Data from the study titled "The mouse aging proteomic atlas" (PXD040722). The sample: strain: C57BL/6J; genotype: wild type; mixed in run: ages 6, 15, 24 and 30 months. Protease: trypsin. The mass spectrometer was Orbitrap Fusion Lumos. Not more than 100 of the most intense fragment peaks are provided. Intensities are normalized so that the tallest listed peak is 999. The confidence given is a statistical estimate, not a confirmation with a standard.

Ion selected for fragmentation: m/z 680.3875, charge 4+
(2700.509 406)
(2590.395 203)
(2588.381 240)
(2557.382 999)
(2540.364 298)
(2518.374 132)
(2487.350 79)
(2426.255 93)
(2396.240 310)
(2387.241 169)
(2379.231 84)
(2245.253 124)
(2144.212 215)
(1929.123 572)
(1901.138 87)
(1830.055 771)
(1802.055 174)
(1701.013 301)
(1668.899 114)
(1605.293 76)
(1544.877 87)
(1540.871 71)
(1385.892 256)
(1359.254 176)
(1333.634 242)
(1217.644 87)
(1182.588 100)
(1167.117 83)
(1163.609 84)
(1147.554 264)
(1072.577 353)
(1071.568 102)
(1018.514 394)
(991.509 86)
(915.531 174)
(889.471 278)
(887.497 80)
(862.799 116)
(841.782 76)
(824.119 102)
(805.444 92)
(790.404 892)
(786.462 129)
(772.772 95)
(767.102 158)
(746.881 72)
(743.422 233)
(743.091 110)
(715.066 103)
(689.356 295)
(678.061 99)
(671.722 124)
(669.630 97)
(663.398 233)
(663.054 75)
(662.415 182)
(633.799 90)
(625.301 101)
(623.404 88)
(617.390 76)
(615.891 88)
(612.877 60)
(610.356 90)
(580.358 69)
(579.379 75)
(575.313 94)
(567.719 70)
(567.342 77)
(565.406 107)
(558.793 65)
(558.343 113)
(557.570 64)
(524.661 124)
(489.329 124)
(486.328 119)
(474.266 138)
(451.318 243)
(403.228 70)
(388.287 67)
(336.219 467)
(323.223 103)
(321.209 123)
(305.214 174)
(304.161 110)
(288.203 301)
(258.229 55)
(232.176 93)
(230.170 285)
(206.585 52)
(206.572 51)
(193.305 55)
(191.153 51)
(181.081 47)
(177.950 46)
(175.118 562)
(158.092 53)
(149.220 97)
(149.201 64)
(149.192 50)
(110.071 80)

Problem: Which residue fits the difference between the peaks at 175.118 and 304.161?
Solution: The match is glutamate (E): gap 129.043, residue mass 129.043.

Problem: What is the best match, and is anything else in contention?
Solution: (+304.21)-K(+304.21)K(+304.21)SEWEEVTNTAVER (0.99)

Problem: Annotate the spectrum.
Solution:
y1-NH3: 158.092
y1: 175.118
y2: 304.161
cleaved tag: 305.214
y3: 403.228
y4: 474.266
b5^3: 524.661
y5: 575.313
y6: 689.356
b12^3: 772.772
y7: 790.404
y8: 889.471
b7^2: 915.531
y14^2: 991.509
y9: 1018.514
y10: 1147.554
y11: 1333.634
b4: 1385.892
b6: 1701.013
a7: 1802.055
b7: 1830.055
a8: 1901.138
b8: 1929.123
b10: 2144.212
b11: 2245.253

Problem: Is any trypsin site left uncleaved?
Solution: 2 (after K1 and K2).

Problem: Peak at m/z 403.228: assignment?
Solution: At m/z 403.228 the ion is y3, which denotes the last 3 residues (VER), charge 1+.

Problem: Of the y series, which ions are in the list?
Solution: y1, y2, y3, y4, y5, y6, y7, y8, y9, y10, y11 and y14.

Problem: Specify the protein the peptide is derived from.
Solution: Titin (Ttn, A2ASS6), residues 17331 to 17345.